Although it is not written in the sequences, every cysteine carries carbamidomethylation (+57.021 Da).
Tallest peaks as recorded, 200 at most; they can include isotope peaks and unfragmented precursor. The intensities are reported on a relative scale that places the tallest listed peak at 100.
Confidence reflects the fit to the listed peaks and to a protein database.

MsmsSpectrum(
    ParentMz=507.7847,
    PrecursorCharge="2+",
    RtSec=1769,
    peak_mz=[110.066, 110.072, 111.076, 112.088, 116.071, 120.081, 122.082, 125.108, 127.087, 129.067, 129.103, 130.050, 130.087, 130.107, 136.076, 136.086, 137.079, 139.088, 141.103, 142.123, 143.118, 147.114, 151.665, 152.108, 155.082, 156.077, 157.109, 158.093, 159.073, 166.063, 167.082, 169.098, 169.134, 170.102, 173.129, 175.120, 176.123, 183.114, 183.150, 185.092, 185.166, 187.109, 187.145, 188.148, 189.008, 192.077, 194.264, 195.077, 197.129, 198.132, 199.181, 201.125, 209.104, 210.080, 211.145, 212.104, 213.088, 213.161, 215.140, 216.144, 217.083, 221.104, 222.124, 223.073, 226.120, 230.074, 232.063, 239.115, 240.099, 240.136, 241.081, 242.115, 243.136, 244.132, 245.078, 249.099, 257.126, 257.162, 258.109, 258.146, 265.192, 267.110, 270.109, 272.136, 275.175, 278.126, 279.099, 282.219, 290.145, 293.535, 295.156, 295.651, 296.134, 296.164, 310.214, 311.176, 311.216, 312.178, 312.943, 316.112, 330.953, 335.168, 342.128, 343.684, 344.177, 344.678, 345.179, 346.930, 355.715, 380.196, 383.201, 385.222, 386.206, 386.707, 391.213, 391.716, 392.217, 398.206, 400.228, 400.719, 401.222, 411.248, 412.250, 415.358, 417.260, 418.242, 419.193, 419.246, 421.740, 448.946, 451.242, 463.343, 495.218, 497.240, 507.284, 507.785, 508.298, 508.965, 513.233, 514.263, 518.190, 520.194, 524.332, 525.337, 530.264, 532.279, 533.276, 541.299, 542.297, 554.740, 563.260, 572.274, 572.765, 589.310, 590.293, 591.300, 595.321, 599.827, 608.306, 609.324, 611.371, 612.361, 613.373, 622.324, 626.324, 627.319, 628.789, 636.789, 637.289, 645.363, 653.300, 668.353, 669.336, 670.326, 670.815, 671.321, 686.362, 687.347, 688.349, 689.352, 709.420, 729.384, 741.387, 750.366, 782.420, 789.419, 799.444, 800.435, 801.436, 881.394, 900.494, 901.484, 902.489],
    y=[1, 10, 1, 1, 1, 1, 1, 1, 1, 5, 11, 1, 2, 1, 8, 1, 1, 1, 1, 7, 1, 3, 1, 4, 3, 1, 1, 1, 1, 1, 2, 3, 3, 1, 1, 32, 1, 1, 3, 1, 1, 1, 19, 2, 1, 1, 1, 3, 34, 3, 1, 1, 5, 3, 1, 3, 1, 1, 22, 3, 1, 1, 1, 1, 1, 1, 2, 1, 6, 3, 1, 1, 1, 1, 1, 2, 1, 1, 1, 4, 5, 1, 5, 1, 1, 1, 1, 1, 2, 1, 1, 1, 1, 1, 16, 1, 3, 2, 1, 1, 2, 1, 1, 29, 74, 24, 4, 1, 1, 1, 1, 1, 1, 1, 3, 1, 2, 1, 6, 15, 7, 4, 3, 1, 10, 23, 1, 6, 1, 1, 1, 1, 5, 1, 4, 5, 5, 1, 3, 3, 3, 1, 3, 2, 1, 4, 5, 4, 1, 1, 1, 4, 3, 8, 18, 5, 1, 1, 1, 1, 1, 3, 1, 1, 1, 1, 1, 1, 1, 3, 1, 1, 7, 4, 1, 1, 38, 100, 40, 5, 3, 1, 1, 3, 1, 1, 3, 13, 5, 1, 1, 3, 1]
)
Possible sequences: {"LTLPGDKN[Deamidated]R": 0.99}
Modified residues: deamidation on N8
Explained intensity: 61%
Source protein: Zinc finger C3H1 domain-containing protein (ZFC3H1, O60293)
Location: 308-316
Organism: Homo sapiens
Observed mass: 1013.555 Da
Order not fixed by the main ion series: none
Peak labels: immonium R-NH3 = 112.088 | int(PG-CO) = 127.087 | int(PG) = 155.082 | y1-H2O = 157.109 | y1-NH3 = 158.093 | y1 = 175.120 | y1 isotope = 176.123 | int(LP-CO) = 183.150 | a2 = 187.145 | a2 isotope = 188.148 | b2-H2O = 197.129 | b2-H2O isotope = 198.132 | int(LP) = 211.145 | b2 = 215.140 | b2 isotope = 216.144 | int(DK) = 244.132 | int(PGD) = 270.109 | y2-H2O = 272.136 | y2 = 290.145 | y5++ = 295.651 | b3-H2O = 310.214 | b3-H2O isotope = 311.216 | y6-H2O++ = 335.168 | y6++ = 344.177 | y6++ isotope = 344.678 | y6++ 2nd isotope = 345.179 | int(PGDK) = 398.206 | y7++ = 400.719 | y7++ isotope = 401.222 | y3 = 418.242 | y3 isotope = 419.246 | y8++ = 451.242 | precursor++ = 507.785 | int(PGDKN[Deamidated]) = 513.233 | y4 = 533.276 | y5 = 590.293 | y5 isotope = 591.300 | y6-H2O = 669.336 | y6-NH3 = 670.326 | y6 = 687.347 | y6 isotope = 688.349 | y6 2nd isotope = 689.352 | y7-H2O = 782.420 | y7 = 800.435 | y7 isotope = 801.436 | y8 = 901.484 | y8 isotope = 902.489

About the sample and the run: Sample from Homo sapiens. The digesting enzyme was trypsin. Fragmentation by HCD.